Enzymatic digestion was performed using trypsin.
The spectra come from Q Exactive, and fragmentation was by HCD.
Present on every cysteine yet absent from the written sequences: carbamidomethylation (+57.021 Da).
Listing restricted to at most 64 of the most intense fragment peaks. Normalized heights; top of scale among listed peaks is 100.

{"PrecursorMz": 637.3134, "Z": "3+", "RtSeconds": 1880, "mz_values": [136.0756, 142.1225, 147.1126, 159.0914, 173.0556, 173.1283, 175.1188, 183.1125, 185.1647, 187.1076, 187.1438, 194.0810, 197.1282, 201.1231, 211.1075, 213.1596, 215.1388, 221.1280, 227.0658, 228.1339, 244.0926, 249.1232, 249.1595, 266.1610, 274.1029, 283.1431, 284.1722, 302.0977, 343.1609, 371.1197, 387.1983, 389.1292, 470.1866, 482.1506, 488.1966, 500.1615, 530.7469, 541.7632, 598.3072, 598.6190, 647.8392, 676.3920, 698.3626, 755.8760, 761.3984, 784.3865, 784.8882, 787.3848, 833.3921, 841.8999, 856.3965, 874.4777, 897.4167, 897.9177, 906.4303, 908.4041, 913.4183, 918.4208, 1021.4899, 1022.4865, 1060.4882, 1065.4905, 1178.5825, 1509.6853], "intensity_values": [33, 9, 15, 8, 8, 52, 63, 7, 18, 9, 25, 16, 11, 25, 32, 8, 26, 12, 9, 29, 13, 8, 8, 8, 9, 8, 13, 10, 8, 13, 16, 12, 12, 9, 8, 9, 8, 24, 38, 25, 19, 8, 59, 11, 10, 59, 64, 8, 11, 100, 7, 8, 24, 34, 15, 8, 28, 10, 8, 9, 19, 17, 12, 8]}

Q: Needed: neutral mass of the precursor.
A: (m/z − 1.00728) × 3 = 1908.918 Da.

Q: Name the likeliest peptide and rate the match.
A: VQDGDTVIFMNFRPDR (0.99)

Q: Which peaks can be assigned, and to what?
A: y1 +R = 175.1188 | y3 +PD = 387.1983 | y8²⁺ = 541.7632 | y9²⁺ +I = 598.3072 | y10²⁺ +V = 647.8392 | y11²⁺ +T = 698.3626 | y12²⁺ +D = 755.8760 | y13²⁺ +G = 784.3865 | y14²⁺ +D = 841.8999 | b2 +VQ = 228.1339 | b3 +D = 343.1609 | y6-NH3 = 787.3848 | y7-NH3 = 918.4208 | y8-NH3 = 1065.4905 | y9-NH3 = 1178.5825 | y14-NH3²⁺ = 833.3921 | y15-NH3²⁺ = 897.4167 | b2-NH3 = 211.1075 | internal DG = 173.0556 | internal TV-CO = 173.1283 | internal TV-H2O = 183.1125 | internal VI-CO = 185.1647 | internal TV = 201.1231 | internal VI = 213.1596 | internal QD = 244.0926 | internal GDT = 274.1029 | internal DGDT = 389.1292 | y13²⁺ 13C = 784.8882 | y15-NH3²⁺ 13C = 897.9177

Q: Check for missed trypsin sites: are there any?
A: The peptide contains none.

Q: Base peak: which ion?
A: m/z: 841.8999 | Ion: y14²⁺ | Description: the last 14 residues (DGDTVIFMNFRPDR), charge 2+

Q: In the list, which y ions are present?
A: y1, y3, y8, y9, y10, y11, y12, y13 and y14.

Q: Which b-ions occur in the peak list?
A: b2 and b3.